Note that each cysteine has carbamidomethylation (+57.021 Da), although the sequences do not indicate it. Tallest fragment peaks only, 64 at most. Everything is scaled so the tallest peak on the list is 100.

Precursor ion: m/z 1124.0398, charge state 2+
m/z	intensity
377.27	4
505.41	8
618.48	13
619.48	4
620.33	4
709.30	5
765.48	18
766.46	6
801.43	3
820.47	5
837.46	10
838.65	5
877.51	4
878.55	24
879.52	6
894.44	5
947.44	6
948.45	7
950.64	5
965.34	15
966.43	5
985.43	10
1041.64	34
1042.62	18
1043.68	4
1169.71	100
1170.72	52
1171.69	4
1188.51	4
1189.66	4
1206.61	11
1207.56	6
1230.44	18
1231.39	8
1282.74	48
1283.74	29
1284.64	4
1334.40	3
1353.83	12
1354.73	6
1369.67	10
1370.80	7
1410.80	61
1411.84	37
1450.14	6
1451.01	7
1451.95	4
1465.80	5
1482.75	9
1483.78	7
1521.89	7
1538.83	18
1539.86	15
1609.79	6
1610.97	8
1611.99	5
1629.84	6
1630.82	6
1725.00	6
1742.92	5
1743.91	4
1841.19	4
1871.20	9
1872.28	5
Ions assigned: y3 377.27, y4 505.41, y5 618.48, y6 765.48, y7 878.55, y8 1041.64, y10 1169.71, y11 1282.74, y12 1353.83, y13 1410.80, y14 1538.83, y15 1609.79, y16 1725.00, b6 709.30, b7 837.46, b8 894.44, b9 965.34, b12 1206.61, b13 1369.67, b14 1482.75, b15 1629.84, b16 1742.92, y14-NH3 1521.89, b5-H2O 620.33, b7-NH3 820.47, b8-NH3 877.51, b9-H2O 947.44, b9-NH3 948.45, b12-H2O 1188.51, b14-NH3 1465.80, y5 M+1 619.48, y6 M+1 766.46, b7 M+1 838.65, y7 M+1 879.52, b9 M+1 966.43, y8 M+1 1042.62, y10 M+1 1170.72, b12 M+1 1207.56, y11 M+1 1283.74, y12 M+1 1354.73, b13 M+1 1370.80, y13 M+1 1411.84, b14 M+1 1483.78, y14 M+1 1539.86, b15 M+1 1630.82, b16 M+1 1743.91
Rank 1: MEFDDAQGALGAYLFLQTEK
Est. probability: 99%
Modified residues: none
Elemental formula: C101H151N23O33S
Calculated monoisotopic mass: 2246.0565 Da
Mass error: +3.8 ppm
Share of listed intensity explained: 86%
Backbone bonds with an ion: 13 of 19
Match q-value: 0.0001
Protein: Outer membrane protein beta-barrel domain-containing protein (Bd3340, Q6MI35)
Protein positions: 47-66
Observed mass: 2246.065 Da
Stretches of unproven order: M1-D4, G11-A12, T18-K20

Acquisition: Conditions of this sample: organism: Bdellovibrio bacteriovorus; material: cells; extract: sucrose gradient top fraction (soluble cytosolic proteins); method: LTQ Orbitrap Velos, CID, 120 min stepped gradient. Enzyme used for proteolysis: trypsin. Fragmented using CID. MS2 resolution: low (0.5 m/z tolerance).